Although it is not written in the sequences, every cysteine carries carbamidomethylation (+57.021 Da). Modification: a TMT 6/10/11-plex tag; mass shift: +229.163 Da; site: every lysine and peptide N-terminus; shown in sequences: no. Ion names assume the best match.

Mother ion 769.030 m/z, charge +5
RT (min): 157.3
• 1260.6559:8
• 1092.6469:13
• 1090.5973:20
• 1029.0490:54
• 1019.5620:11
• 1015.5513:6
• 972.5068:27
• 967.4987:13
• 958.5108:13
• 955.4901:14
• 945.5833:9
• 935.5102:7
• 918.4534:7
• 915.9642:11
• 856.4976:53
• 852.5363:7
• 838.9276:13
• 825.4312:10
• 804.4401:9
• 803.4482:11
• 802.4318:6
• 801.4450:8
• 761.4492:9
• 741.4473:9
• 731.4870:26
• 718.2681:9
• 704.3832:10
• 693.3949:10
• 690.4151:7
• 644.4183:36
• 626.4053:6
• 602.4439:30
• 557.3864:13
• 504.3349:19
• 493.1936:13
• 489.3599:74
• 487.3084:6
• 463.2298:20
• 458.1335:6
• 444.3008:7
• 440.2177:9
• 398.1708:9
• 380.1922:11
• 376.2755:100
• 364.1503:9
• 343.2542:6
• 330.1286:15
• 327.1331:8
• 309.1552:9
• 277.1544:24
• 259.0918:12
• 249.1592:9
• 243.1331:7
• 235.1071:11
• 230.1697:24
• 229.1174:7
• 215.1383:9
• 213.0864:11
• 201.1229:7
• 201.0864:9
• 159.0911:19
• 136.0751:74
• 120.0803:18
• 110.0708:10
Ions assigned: 110.0708 H immonium | 120.0803 F immonium | 136.0751 Y immonium | 201.1229 internal-IS | 213.0864 internal-PD | 215.1383 internal-TI | 229.1174 internal-VE | 230.1697 cleaved tag | 235.1071 internal-YA | 243.1331 internal-EL | 309.1552 internal-PPN | 343.2542 b1 | 376.2755 y1 | 380.1922 internal-PPNA | 398.1708 internal-YAY | 444.3008 b2 | 489.3599 y2 | 557.3864 b3 | 602.4439 y3 | 626.4053 b4-H2O | 644.4183 b4 | 731.4870 y4 | 838.9276 b14^2+ | 856.4976 b6 | 915.9642 b16^2+ | 945.5833 y6 | 972.5068 b17^2+ | 1019.5620 b7 | 1029.0490 b18^2+ | 1090.5973 b8 | 1092.6469 y7 | 1260.6559 b23-NH3^2+
Proposed sequence: LTISPDYAYGATGHPGIIPPNATLVFDVELLK
Chance of being right: 99%
Modifications: only the fixed ones
Chemical formula: C174[13C]8H284N38[15N]2O50
Monoisotopic mass: 3840.1119 Da
Residues the ladder does not order: P5-D6, Y9-H14, P15-G16, P19-V25, D27-V28

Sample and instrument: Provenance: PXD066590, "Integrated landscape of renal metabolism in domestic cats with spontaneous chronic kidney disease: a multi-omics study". Taxon: Felis catus. Sample conditions: material: kidney cortex. Proteolysis was carried out with trypsin. Recorded on Orbitrap Fusion Lumos.